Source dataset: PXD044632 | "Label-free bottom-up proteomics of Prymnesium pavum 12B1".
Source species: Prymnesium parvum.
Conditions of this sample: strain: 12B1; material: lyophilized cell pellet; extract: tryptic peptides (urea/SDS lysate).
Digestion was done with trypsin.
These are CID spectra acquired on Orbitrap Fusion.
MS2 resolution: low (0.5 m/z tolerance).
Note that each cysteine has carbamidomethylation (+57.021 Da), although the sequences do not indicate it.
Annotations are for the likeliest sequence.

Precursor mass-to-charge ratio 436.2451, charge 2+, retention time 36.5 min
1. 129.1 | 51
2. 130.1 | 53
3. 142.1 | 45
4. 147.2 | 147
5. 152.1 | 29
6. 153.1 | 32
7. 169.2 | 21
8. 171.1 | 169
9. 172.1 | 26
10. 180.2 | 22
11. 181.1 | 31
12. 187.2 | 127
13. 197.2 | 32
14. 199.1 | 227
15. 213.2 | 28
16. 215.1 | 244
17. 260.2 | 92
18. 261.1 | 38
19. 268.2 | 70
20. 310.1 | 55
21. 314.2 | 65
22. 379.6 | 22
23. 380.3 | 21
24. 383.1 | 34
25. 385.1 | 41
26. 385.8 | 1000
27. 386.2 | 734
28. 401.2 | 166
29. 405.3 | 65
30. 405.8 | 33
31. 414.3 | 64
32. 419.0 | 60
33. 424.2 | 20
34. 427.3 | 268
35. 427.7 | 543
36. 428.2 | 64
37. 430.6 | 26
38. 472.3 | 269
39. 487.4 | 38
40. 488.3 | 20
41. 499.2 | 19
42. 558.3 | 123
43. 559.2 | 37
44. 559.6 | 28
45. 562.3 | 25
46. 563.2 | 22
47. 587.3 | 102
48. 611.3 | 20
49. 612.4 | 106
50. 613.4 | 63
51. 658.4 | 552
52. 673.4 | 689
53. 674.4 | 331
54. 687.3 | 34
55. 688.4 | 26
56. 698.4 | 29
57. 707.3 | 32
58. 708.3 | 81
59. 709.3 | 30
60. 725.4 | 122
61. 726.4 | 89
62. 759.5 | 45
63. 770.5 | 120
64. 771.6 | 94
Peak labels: 147.2 [y1+]; 260.2 [y2+]; 487.4 [y4+]; 558.3 [y5+]; 673.4 [y6+]; 770.5 [y7+]; 385.8 [y7++]; 199.1 [b2+]; 314.2 [b3+]; 499.2 [b5+]; 612.4 [b6+]; 725.4 [b7+]; 129.1 [y1-H2O+]; 130.1 [y1-NH3+]; 181.1 [b2-H2O+]; 707.3 [b7-H2O+]; 708.3 [b7-NH3+]; 171.1 [a2+]; 427.7 [precursor-H2O++]; 559.2 [y5+ iso1]; 674.4 [y6+ iso1]; 709.3 [b7-NH3+ iso1]
Top candidate: TPDANIIK (confidence 0.99)
Mods: none; Theoretical neutral mass: 870.4811 Da; Mass error: -6.2 ppm; Bond coverage: 7 of 7; From protein: Isocitrate dehydrogenase (NADP(+)) (AB1Y20_004663, A0AB34IZW7); Residues: 89-96; Protein's organism: Prymnesium parvum; Neutral mass: 870.476 Da; Residues the ladder does not order: none